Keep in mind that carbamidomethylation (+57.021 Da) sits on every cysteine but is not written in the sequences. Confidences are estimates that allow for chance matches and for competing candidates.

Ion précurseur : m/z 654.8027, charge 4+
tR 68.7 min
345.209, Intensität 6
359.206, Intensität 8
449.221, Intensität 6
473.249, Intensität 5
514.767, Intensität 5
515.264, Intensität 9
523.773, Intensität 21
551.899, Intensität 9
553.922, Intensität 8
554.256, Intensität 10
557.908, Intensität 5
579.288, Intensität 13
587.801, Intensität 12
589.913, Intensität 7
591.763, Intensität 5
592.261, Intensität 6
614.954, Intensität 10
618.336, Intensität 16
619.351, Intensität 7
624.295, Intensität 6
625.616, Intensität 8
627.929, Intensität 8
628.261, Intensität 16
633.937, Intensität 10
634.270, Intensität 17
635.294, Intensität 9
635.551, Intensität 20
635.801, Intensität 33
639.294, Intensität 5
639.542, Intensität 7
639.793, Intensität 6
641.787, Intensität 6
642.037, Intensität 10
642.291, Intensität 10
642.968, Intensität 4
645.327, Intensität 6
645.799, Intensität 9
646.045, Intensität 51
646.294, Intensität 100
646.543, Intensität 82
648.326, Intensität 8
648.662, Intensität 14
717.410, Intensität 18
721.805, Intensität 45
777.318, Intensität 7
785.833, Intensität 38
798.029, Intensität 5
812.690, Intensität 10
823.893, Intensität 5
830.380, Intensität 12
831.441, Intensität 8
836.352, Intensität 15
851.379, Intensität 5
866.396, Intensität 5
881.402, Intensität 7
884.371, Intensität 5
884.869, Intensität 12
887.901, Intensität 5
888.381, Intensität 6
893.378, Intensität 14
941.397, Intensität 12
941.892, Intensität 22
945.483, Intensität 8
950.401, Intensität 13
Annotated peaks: y8²⁺ = 449.221, y13²⁺ = 721.805, y14²⁺ +Q = 785.833, y15²⁺ +T = 836.352, y15³⁺ = 557.908, y16²⁺ +N = 893.378, y17²⁺ +N = 950.401, y17³⁺ = 633.937, b5 = 618.336, b6 +V = 717.410, b6²⁺ = 359.206, b7 +N = 831.441, b8 +N = 945.483, b8²⁺ = 473.249, b9²⁺ +T = 523.773, b10²⁺ +Q = 587.801, y14-NH3²⁺ = 777.318, y16-H2O²⁺ = 884.371, y16-NH3²⁺ = 884.869, y17-H2O²⁺ = 941.397, y17-NH3²⁺ = 941.892, b9-H2O²⁺ = 514.767, b9-NH3²⁺ = 515.264, b10-NH3²⁺ = 579.288, b15-H2O²⁺ = 851.379, y17³⁺ isotope = 634.270
Candidate peptides:
1. IRNSFVNNTQGDEEN[+0.9840]GFSDRTSK, 0.70
2. something else, 0.30
Neutral mass: 2615.182 Da

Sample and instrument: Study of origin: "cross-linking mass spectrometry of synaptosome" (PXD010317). Sample from Mus musculus. Conditions of this sample: run type: fraction series; strain: C57BL/6; material: hippocampus; extract: synaptosome fraction; treatment: DSSO cross-linking; fraction: SCX fraction 18. The sample was digested using trypsin. Instrument: LTQ Orbitrap Elite, CID.